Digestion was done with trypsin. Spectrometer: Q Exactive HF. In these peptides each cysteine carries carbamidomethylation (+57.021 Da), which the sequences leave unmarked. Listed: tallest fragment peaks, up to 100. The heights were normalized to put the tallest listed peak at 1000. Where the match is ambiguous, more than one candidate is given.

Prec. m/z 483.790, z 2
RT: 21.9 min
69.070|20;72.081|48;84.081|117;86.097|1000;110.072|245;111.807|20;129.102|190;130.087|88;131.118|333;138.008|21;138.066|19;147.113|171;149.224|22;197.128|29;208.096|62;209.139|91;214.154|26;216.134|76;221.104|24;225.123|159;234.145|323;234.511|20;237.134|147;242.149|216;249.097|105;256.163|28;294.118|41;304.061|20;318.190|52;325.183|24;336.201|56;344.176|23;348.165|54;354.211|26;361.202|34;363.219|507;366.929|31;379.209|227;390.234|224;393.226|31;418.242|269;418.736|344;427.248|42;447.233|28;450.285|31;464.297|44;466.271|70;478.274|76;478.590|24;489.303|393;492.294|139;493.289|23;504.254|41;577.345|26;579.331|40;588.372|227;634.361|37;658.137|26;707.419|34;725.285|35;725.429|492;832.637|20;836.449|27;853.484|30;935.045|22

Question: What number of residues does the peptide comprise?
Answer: The peptide has 9 residues.

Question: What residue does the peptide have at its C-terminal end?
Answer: Lysine, i.e. K.

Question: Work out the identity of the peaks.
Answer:
- 72.081: Imm-V
- 84.081: Imm-K-NH3
- 86.097: Imm-L/I
- 110.072: Imm-H
- 129.102: y1-H2O
- 130.087: y1-NH3
- 147.113: y1
- 209.139: int. HV-CO
- 214.154: a2
- 216.134: y2-H2O
- 225.123: b2-NH3
- 234.145: y2
- 237.134: int. HV
- 242.149: b2
- 256.163: int. VVG
- 336.201: int. HVV
- 354.211: y7-H2O^2
- 361.202: b3-H2O
- 363.219: y7^2
- 379.209: b3
- 390.234: y4
- 393.226: int. HVVG
- 418.242: y8-H2O^2
- 418.736: y8-NH3^2
- 427.248: y8^2
- 450.285: a4
- 478.274: b4
- 489.303: y5
- 577.345: b5
- 588.372: y6
- 634.361: b6
- 707.419: y7-H2O
- 725.429: y7
- 853.484: y8

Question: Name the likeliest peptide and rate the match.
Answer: IQHVVGVSK (almost certain)